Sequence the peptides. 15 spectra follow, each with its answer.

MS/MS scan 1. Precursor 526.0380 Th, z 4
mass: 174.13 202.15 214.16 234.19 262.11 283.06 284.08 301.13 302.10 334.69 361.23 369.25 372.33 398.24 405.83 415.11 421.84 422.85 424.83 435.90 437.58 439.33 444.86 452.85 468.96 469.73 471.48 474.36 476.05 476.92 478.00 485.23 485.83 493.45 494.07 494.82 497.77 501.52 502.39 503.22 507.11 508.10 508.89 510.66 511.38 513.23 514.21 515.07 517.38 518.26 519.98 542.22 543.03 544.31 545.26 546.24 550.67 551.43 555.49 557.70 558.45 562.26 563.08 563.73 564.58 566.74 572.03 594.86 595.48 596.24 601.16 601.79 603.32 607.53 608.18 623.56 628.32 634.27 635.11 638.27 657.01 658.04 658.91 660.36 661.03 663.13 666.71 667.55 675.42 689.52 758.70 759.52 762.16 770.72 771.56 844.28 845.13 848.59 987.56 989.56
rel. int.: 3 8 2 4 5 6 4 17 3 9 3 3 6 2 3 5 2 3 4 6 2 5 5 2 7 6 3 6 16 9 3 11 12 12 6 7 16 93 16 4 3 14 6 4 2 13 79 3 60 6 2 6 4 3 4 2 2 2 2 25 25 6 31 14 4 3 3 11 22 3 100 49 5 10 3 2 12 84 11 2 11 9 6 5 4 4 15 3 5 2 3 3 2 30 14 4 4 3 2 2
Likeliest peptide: NSVNFPQTVLPPKPGHVGGR
Conf.: very strong
Other possibilities: none close
Precursor error: +0.0 ppm | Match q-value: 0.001
Assigned peaks:
y10++ 501.52
y10+++ 334.69
y12++ 607.53
y15++ 770.72
y15+++ 514.21
y16+++ 563.08
y17+++ 601.16
y18+++ 634.27
b2 202.15
b3 301.13
b4 415.11
b5 562.26
b9 987.56
a2 174.13

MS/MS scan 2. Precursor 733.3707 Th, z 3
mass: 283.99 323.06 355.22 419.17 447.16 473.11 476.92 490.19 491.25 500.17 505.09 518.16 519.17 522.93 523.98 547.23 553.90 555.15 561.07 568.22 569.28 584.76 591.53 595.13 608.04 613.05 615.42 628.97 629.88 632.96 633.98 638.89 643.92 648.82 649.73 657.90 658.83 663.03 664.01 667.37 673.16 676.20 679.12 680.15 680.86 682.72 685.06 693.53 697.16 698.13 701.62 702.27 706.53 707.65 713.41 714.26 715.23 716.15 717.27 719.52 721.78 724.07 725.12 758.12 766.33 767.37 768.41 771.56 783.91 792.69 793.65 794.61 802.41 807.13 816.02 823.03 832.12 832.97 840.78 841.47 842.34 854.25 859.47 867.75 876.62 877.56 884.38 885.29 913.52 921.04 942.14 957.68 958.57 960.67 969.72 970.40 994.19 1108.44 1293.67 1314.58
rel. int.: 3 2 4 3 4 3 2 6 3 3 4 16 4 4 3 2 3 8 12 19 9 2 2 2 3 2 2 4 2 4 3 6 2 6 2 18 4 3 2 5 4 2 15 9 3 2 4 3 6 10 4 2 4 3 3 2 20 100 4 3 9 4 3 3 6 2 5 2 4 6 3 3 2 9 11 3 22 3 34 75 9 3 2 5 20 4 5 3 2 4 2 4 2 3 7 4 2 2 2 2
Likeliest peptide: YPGEAPPTAPPGASHTVPPAQR
Conf.: very strong
Other possibilities: none close
Precursor error: -0.6 ppm | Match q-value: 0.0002
Assigned peaks:
y5 568.22
y6 667.37
y7 768.41
y13++ 657.90
y17++ 840.78
y18++ 876.62
y21+++ 679.12
b4 447.16
b5 518.16
b6 615.42
b9 884.38
b14 1293.67
b15++ 716.15
b17++ 816.02
y17-H2O++ 832.12
b17-H2O++ 807.13
y11++ or y17+++ 561.07
b5 M+1 519.17
y5 M+1 569.28
b9 M+1 885.29

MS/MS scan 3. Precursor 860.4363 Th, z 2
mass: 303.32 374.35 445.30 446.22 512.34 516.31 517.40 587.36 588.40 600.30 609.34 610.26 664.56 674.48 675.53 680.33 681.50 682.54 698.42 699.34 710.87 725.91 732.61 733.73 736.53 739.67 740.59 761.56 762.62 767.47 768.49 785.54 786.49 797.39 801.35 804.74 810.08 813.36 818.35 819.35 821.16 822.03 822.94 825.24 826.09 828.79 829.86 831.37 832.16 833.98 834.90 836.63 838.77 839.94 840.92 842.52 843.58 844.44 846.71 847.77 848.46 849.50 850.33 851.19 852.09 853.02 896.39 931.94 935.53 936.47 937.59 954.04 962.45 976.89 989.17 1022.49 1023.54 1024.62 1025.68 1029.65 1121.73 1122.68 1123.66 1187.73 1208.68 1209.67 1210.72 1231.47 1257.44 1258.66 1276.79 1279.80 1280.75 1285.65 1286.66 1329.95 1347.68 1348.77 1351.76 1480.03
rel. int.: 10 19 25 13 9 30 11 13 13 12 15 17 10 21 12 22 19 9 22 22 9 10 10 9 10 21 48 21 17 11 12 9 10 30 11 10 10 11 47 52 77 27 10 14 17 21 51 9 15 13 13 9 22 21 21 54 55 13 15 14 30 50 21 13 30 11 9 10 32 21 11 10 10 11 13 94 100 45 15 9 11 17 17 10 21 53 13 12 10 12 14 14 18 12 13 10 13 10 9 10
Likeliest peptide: LQQAASVSSSSSAAAAQR
Conf.: very strong
Other possibilities: none close
Precursor error: +1.9 ppm | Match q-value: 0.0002
Assigned peaks:
y2 303.32
y3 374.35
y4 445.30
y5 516.31
y6 587.36
y7 674.48
y8 761.56
y9 848.46
y10 935.53
y11 1022.49
y12 1121.73
y13 1208.68
y14 1279.80
b5 512.34
b7 698.42
b8 785.54
b7-H2O 680.33
b8-H2O 767.47
b8-NH3 768.49
b14-NH3 1258.66
y5 M+1 517.40
y7 M+1 675.53
y10 M+1 936.47

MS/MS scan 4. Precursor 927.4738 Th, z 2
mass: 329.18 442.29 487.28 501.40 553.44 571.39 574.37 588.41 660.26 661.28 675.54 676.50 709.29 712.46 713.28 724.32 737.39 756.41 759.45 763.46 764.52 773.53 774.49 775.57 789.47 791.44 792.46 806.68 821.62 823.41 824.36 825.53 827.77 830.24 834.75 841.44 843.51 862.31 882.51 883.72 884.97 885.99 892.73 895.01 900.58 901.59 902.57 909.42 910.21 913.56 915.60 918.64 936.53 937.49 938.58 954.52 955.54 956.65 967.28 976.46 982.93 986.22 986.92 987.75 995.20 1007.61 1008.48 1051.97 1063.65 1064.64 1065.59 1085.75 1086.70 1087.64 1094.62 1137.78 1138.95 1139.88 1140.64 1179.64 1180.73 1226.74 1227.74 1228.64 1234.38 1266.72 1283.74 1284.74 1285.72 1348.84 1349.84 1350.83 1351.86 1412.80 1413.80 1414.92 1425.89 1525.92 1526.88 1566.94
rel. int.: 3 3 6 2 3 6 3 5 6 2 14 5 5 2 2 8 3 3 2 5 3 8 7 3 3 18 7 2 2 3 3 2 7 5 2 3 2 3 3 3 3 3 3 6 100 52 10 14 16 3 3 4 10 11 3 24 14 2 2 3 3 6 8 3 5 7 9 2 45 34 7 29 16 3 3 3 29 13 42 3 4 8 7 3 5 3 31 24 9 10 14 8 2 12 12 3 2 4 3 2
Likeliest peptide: LSQLEGYYPQSSNVLR
Conf.: very strong
Other possibilities: none close
Precursor error: +0.6 ppm | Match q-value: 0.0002
Assigned peaks:
y4 501.40
y5 588.41
y6 675.54
y8 900.58
y9 1063.65
y10 1226.74
y11 1283.74
y12 1412.80
y13 1525.92
b3 329.18
b4 442.29
b7 791.44
b8 954.52
b10 1179.64
b14 1566.94
y8-H2O 882.51
b5-H2O 553.44
b7-H2O 773.53
b8-H2O 936.53
b8-NH3 937.49
y6 M+1 676.50
b7 M+1 792.46
y8 M+1 901.59
b8-NH3 M+1 938.58
b8 M+1 955.54
y9 M+1 1064.64
y11 M+1 1284.74
y12 M+1 1413.80
y13 M+1 1526.88

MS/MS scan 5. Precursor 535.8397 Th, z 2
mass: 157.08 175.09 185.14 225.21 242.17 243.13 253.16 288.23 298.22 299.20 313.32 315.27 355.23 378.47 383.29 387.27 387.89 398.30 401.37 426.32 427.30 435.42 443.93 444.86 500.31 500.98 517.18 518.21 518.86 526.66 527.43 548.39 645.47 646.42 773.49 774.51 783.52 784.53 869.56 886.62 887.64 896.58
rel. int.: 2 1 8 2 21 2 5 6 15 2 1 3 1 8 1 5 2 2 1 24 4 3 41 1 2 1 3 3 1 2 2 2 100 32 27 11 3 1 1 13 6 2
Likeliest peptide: ALLQPFILR
Conf.: very strong
Other possibilities: none close
Precursor error: +0.0 ppm | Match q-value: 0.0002
Assigned peaks:
y2 288.23
y5 645.47
y6 773.49
y6++ 387.27
y7 886.62
y7++ 443.93
y8++ 500.31
b2 185.14
b3 298.22
b4 426.32
b7 783.52
b8 896.58
b4 M+1 427.30
y5 M+1 646.42
y6 M+1 774.51
b7 M+1 784.53
y7 M+1 887.64

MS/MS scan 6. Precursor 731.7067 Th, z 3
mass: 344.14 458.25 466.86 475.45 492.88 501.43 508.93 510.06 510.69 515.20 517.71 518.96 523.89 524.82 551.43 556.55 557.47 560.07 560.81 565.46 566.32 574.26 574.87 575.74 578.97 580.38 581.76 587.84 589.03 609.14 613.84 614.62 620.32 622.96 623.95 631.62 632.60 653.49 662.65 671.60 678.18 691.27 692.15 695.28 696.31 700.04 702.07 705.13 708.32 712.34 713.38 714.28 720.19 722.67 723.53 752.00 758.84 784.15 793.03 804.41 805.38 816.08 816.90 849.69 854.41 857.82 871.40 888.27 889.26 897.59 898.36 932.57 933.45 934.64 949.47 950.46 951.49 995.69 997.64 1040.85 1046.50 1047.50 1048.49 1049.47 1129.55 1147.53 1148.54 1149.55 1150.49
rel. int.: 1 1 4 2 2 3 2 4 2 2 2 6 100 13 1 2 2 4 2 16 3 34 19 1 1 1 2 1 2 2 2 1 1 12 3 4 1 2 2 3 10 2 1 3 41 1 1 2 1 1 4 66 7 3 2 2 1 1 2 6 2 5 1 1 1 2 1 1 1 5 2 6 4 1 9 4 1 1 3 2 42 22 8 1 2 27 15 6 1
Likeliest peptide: GGGPTHIAIQSQPPGSVEGTFR
Conf.: very strong
Other possibilities: none close
Precursor error: +0.4 ppm | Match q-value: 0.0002
Assigned peaks:
y9 949.47
y10 1046.50
y10++ 523.89
y13++ 695.28
b9 804.41
b10 932.57
b12 1147.53
b12++ 574.26
b13++ 622.96
b12-H2O++ 565.46
b13-H2O++ 613.84
b9 M+1 805.38
b10 M+1 933.45
y9 M+1 950.46
y10 M+1 1047.50
b12 M+1 1148.54

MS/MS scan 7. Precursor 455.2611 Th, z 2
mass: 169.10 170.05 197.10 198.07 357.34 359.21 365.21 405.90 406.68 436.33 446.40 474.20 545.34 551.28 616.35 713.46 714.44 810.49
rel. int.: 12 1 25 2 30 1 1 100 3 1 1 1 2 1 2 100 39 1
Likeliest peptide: VPPAADALR
Conf.: very strong
Other possibilities: none close
Precursor error: -0.3 ppm | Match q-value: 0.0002
Assigned peaks:
y3 359.21
y5 545.34
y6 616.35
y7 713.46
y7++ 357.34
y8++ 405.90
b2 197.10
b4 365.21
b5 436.33
b6 551.28
a2 169.10
y7 M+1 714.44

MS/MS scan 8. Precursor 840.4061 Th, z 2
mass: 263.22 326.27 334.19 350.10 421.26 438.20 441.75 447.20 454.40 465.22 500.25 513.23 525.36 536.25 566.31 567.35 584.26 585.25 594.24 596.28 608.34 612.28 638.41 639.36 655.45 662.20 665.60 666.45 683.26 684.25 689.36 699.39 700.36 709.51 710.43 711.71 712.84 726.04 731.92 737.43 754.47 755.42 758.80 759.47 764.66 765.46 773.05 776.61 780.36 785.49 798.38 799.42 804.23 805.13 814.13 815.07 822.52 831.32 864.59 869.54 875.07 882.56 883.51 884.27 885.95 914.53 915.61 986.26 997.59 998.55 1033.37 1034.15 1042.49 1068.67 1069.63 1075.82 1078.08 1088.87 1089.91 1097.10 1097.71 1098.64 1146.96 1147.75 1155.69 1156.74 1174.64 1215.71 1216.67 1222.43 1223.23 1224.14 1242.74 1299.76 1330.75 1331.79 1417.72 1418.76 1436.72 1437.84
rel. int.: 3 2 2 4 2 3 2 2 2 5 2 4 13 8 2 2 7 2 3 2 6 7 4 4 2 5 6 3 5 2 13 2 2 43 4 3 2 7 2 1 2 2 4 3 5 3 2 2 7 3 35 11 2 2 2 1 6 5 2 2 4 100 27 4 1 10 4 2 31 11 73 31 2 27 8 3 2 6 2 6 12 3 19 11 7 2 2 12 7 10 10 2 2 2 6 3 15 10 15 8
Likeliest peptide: YVSDFADPFLSGHPK
Conf.: very strong
Other possibilities: none close
Precursor error: -0.9 ppm | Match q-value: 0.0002
Assigned peaks:
y4 438.20
y5 525.36
y6 638.41
y7 785.49
y8 882.56
y9 997.59
y10 1068.67
y11 1215.71
y11++ 608.34
y12 1330.75
y13 1417.72
y13++ 709.51
b2 263.22
b4 465.22
b5 612.28
b7 798.38
b9 1042.49
b10 1155.69
b13 1436.72
y4-NH3 421.26
y8-H2O 864.59
b5-H2O 594.24
b7-H2O 780.36
a5 584.26
b7 M+1 799.42
y8 M+1 883.51
y9 M+1 998.55
y10 M+1 1069.63
b10 M+1 1156.74
y11 M+1 1216.67
y12 M+1 1331.79
y13 M+1 1418.76
b13 M+1 1437.84

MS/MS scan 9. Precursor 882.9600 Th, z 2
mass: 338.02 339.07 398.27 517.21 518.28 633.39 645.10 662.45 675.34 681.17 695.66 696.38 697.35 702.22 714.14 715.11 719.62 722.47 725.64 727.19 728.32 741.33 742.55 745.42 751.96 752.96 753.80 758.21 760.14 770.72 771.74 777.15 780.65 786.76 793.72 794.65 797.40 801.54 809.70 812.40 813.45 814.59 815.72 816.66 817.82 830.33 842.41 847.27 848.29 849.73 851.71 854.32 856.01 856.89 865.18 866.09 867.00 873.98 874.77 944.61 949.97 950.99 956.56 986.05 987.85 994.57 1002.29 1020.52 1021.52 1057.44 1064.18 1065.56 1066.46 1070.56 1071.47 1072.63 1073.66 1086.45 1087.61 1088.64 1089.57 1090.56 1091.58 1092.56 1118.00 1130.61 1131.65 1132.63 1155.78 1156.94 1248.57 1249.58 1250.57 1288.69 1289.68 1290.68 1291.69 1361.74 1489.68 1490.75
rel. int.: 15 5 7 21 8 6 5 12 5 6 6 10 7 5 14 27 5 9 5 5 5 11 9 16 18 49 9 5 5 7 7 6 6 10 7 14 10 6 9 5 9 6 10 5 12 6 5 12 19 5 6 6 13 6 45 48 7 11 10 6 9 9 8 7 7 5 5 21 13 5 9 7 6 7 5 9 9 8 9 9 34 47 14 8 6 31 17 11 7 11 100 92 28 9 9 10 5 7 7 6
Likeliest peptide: FKGALPMPNIGYGSNAK
Conf.: very strong
Other possibilities: none close
Precursor error: +1.5 ppm | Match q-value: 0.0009
Assigned peaks:
y7 696.38
y10 1020.52
y12 1248.57
y13 1361.74
y15 1489.68
b5 517.21
b7 745.42
b8 842.41
b9 956.56
b12 1289.68
precursor-H2O++ 873.98
b5 M+1 518.28
y10 M+1 1021.52
y12 M+1 1249.58
y15 M+1 1490.75

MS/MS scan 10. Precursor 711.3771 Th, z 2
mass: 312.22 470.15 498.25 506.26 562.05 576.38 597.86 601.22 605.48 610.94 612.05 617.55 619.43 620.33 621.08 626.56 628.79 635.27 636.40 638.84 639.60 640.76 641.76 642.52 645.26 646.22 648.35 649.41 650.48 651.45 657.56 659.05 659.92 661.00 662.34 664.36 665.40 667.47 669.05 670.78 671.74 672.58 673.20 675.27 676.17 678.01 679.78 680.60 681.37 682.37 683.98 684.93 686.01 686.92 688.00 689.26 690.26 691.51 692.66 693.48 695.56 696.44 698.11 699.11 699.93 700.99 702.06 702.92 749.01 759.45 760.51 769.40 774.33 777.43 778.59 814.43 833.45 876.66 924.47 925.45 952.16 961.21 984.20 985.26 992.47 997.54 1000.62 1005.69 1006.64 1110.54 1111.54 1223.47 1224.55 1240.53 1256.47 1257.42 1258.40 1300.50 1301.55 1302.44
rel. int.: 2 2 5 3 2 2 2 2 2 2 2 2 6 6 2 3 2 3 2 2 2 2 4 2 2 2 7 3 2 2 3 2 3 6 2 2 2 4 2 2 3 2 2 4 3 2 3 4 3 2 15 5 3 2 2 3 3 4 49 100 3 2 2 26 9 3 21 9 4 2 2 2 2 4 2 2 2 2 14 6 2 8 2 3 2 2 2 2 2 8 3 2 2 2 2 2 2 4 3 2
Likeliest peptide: TPLWFEPYLQK
Conf.: strong
Other possibilities: none close
Precursor error: +0.4 ppm | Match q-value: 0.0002
Assigned peaks:
y5 648.35
y6 777.43
y7 924.47
y8 1110.54
b3 312.22
b4 498.25
b6 774.33
precursor-H2O++ 702.06
y5 M+1 649.41
y7 M+1 925.45
y8 M+1 1111.54

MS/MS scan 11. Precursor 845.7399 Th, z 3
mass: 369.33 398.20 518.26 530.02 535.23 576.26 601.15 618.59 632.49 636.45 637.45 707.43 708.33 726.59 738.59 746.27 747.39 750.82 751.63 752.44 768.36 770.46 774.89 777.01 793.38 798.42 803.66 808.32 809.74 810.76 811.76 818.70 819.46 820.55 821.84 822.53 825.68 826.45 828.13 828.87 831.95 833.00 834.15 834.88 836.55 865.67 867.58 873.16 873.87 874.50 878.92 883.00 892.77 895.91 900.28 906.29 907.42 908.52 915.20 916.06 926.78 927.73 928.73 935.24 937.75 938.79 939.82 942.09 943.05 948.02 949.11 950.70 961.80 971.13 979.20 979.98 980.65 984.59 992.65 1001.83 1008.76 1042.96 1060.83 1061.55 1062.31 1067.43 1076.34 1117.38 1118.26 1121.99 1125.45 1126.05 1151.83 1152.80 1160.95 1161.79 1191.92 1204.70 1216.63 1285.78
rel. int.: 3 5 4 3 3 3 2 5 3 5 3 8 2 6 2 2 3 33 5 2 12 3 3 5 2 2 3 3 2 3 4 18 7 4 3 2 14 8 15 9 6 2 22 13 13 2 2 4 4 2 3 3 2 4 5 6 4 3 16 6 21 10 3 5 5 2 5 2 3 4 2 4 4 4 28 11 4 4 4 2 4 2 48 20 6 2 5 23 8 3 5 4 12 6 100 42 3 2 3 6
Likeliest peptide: SQSLYQEFTSTLDKAEATTC[+57.0215]VR
Conf.: very strong
Other possibilities: none close
Precursor error: +0.8 ppm | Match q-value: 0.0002
Assigned peaks:
y5 636.45
y17++ 979.20
y18++ 1060.83
y19++ 1117.38
y20++ 1160.95
b13++ 750.82
y20-H2O++ 1151.83
y7 or b7 836.55
y16++ or b16++ 915.20

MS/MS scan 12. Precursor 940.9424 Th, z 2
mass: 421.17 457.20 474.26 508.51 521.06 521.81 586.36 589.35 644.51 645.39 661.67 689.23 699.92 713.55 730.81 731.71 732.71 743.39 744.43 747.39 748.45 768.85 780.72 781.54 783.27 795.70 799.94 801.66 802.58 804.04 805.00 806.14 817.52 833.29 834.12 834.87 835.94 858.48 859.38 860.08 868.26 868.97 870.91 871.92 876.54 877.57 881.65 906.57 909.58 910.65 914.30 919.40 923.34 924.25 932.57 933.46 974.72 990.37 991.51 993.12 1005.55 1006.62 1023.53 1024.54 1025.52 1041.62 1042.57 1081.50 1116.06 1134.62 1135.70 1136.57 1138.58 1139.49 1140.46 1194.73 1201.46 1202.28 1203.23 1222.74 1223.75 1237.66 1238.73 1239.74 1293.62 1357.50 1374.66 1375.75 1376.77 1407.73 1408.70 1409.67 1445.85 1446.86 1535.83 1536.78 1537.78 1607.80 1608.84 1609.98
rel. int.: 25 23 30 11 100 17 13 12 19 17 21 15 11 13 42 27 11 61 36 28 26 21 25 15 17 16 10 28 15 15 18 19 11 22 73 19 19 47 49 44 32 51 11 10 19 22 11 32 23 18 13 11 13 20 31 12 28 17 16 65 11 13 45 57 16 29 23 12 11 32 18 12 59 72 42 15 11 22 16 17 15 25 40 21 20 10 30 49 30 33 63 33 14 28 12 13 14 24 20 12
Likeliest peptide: SKGYAHVDFESADQAQK
Conf.: very strong
Other possibilities: none close
Precursor error: +0.1 ppm | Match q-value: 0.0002
Assigned peaks:
y4 474.26
y5 589.35
y7 747.39
y8 876.54
y9 1023.53
y10 1138.58
y11 1237.66
y12 1374.66
y13 1445.85
y14++ 805.00
b6 644.51
b7 743.39
b8 858.48
b9 1005.55
b10 1134.62
b13 1407.73
b14 1535.83
b7 M+1 744.43
b10 M+1 1135.70
b14 M+1 1536.78

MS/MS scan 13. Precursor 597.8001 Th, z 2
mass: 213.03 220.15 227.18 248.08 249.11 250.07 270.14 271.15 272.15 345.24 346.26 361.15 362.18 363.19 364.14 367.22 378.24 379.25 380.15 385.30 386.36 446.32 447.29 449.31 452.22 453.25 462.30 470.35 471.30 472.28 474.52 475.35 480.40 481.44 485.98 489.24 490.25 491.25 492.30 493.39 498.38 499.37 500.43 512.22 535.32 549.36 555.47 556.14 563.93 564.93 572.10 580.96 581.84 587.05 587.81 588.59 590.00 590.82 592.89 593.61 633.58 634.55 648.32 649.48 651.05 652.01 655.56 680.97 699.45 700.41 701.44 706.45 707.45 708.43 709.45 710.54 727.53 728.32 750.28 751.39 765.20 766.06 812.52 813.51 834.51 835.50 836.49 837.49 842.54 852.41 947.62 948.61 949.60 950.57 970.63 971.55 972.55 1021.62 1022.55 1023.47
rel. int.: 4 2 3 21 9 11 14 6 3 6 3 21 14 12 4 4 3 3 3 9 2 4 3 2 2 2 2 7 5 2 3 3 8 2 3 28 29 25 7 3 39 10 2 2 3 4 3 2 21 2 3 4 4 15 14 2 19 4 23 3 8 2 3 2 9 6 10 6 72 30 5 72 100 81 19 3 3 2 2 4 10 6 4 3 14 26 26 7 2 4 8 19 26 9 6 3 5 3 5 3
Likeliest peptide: SC[+57.0215]LQPYTGIR
Conf.: strong
Other possibilities: none close
Precursor error: -0.5 ppm | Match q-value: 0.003
Assigned peaks:
y3 345.24
y4 446.32
y6 706.45
y7 834.51
y8 947.62
b2 248.08
b3 361.15
b4 489.24
y2-H2O 270.14
a2 220.15

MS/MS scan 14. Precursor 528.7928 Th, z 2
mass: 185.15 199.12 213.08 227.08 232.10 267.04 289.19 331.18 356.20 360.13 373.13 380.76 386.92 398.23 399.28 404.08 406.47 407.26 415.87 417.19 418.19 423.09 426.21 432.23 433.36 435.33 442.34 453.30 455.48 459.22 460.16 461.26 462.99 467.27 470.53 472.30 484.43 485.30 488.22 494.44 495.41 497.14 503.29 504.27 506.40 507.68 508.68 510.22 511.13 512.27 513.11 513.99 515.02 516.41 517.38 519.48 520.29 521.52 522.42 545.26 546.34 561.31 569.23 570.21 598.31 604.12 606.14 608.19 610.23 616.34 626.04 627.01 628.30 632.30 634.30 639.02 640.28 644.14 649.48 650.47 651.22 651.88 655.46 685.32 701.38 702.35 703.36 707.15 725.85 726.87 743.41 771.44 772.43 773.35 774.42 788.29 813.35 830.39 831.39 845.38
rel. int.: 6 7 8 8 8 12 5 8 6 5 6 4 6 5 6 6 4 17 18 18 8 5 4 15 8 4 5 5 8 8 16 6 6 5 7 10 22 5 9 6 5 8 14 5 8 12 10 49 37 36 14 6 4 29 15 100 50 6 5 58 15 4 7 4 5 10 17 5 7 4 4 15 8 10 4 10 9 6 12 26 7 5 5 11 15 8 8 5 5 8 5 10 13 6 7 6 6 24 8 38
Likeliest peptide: LLEGVGAGAGGR
Conf.: very strong
Other possibilities: none close
Precursor error: -1.2 ppm | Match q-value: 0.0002
Assigned peaks:
y2 232.10
y3 289.19
y4 360.13
y5 417.19
y6 488.22
y7 545.26
y9 701.38
y10 830.39
y10++ 415.87
y11++ 472.30
b2 227.08
b3 356.20
b6 569.23
b7 640.28
y10-NH3 813.35
a2 199.12
precursor-H2O++ 519.48
y7 M+1 546.34
y9 M+1 702.35
y10 M+1 831.39

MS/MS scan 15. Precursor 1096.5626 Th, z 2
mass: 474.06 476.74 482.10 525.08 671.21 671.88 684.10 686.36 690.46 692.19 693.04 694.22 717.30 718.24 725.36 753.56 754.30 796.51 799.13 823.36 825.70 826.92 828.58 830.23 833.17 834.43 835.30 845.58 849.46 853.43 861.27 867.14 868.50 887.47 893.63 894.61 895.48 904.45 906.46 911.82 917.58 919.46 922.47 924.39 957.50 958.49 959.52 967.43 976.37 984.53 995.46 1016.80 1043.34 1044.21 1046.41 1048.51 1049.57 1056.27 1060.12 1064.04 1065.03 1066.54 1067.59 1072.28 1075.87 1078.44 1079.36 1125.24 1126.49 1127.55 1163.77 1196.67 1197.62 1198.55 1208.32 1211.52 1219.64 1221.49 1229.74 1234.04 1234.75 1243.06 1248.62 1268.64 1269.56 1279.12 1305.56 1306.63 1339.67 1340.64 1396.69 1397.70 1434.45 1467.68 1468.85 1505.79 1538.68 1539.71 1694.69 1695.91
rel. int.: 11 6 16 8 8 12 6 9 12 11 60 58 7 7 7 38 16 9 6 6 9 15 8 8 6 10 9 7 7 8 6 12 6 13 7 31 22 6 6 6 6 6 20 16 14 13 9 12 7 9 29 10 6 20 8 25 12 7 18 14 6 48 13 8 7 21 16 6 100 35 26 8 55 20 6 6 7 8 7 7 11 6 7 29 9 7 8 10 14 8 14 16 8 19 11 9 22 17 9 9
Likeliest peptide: AVGAAGAGVAAGAAAPAAGLGADGGANR
Conf.: very strong
Other possibilities: none close
Precursor error: +0.6 ppm | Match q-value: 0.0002
Assigned peaks:
y5 474.06
y8 717.30
y9 830.23
y10 887.47
y13 1126.49
y14 1197.62
y15 1268.64
y16 1339.67
y17 1396.69
y18 1467.68
y19 1538.68
y21 1694.69
y23++ 911.82
b10 725.36
b11 796.51
b12 853.43
b13 924.39
b14 995.46
b15 1066.54
b17 1234.75
b18 1305.56
b13-H2O 906.46
b15-H2O 1048.51
b15-H2O M+1 1049.57
b15 M+1 1067.59
y13 M+1 1127.55
y14 M+1 1198.55
y15 M+1 1269.56
y16 M+1 1340.64
y18 M+1 1468.85
y19 M+1 1539.71

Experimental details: The sample analysed here came from Chlamydomonas reinhardtii. Co-fractionation mass spectrometry (CF-MS) of Chlamydomonas reinhardtii native protein extracts, used to find conserved plant protein complexes. Whole-organism extract of strain UTEX 90 was separated by size exclusion and by ion exchange chromatography. An attempted nuclear extract of the cell-wall-less strain UTEX 2337 was separated by size exclusion. Each fraction was analysed by LC-MS/MS. Protease for the digest: trypsin. The fragment scans are low resolution (about ±0.5 m/z).